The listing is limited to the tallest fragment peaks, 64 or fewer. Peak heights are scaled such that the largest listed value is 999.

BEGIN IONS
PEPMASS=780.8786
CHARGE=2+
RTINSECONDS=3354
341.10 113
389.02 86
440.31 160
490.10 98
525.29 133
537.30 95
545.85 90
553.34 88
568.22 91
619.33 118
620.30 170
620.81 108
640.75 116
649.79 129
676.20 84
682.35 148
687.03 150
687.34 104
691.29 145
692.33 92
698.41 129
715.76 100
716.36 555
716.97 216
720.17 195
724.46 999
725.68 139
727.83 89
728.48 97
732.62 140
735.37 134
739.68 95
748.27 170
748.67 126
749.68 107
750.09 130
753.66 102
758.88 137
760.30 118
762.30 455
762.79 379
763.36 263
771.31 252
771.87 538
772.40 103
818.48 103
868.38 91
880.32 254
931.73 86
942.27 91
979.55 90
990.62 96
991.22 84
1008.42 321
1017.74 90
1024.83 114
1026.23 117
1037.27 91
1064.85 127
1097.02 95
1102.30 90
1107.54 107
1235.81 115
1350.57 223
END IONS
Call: IPDQVQC(cam)TETLEK
Conf.: confident
Modifications: carbamidomethylation on C7
Chemical formula: C65H109N17O25S
Precursor error: -4.8 ppm
Matched intensity: 31%
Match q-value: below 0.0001
Protein match: cyclin-dependent kinase (AB1Y20_010030, A0AB34K3V7)
Protein positions: 240-252
Organism: Prymnesium parvum
Neutral mass: 1559.743 Da
Labelled peaks:
389.02  y3
490.10  y4
525.29  a5
553.34  b5
619.33  y5
720.17  y6
724.46  y12^2
771.87  p-18^2
880.32  y7
942.27  b8
1008.42  y8
1107.54  y9
1350.57  y11

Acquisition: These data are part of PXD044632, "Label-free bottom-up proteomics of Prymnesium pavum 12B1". Taxonomy: Prymnesium parvum. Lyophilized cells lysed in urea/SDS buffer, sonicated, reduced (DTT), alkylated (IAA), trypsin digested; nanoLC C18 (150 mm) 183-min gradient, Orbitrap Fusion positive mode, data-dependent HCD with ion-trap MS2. Experimental condition: strain: 12B1; material: lyophilized cell pellet; extract: tryptic peptides (urea/SDS lysate). The enzyme used for digestion was trypsin. The instrument in this experiment was Orbitrap Fusion; ions were fragmented by CID. The fragment scans are low resolution (about ±0.5 m/z).